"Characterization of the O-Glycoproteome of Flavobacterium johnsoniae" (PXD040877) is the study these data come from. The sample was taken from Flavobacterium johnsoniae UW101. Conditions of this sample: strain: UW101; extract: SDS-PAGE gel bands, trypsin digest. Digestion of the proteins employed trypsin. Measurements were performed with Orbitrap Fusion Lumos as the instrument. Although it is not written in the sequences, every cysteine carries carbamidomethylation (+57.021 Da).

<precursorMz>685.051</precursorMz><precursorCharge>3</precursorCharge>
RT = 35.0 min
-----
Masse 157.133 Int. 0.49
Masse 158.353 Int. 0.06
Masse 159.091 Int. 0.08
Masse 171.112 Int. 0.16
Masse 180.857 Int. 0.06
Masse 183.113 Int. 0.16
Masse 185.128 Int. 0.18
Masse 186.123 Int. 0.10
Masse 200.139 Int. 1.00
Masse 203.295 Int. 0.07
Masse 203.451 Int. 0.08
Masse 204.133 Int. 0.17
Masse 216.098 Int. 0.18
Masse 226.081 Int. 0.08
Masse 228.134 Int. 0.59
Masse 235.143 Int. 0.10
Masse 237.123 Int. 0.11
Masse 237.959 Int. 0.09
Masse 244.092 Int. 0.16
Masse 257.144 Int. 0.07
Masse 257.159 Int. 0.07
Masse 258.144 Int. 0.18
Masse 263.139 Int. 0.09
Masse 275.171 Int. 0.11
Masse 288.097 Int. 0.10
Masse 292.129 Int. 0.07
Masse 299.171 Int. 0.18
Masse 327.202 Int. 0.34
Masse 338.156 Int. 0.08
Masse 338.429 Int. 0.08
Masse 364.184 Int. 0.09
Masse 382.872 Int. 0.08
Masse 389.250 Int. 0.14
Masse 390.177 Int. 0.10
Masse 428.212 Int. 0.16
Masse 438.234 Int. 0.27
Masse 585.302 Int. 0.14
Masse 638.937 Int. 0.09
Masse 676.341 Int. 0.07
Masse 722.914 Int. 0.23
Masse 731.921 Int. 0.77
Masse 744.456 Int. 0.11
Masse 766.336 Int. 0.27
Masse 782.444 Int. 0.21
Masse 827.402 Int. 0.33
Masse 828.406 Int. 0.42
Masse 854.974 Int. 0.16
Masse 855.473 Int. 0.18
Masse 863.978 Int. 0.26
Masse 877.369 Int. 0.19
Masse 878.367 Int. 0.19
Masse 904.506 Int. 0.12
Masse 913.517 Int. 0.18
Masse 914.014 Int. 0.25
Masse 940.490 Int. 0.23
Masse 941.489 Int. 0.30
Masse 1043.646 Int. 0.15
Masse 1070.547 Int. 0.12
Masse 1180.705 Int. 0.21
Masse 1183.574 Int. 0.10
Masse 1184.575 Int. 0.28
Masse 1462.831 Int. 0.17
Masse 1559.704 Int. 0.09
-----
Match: NLVYTPNAHTVVIELGKGK
Confidence in the match: 99%
Formula: C93H153N25O27 | Theoretical neutral mass: 2052.1368 Da | From protein: Large ribosomal subunit protein bL25 (rplY, A5FKV4) | Protein positions: 50-68 | Protein's organism: Flavobacterium johnsoniae | Measured neutral mass: 2052.131 Da
Annotation: 171.112: LG internal, 186.123: y2-H2O+, 200.139: a2+, 204.133: y2+, 228.134: b2+, 235.143: VY-CO internal, 263.139: VY internal, 327.202: b3+, 364.184: VYT internal, 389.250: y4+, 722.914: y14-H2O++, 731.921: y14++, 744.456: y7+, 782.444: y15++, 854.974: y16-H2O++, 855.473: y16-NH3++, 863.978: y16++, 904.506: y17-H2O++, 913.517: y17++, 914.014: y17++ isotope, 1043.646: y10+, 1180.705: y11+, 1462.831: y14+
Apparently also in the isolation window: ALNEINQFYQK, charge 2, m/z 684.35; its peaks: 185.128: b2+, 275.171: y2+, 299.171: b3+, 428.212: b4+, 438.234: y3+, 585.302: y4+, 827.402: y6+, 940.490: y7+, 1183.574: y9+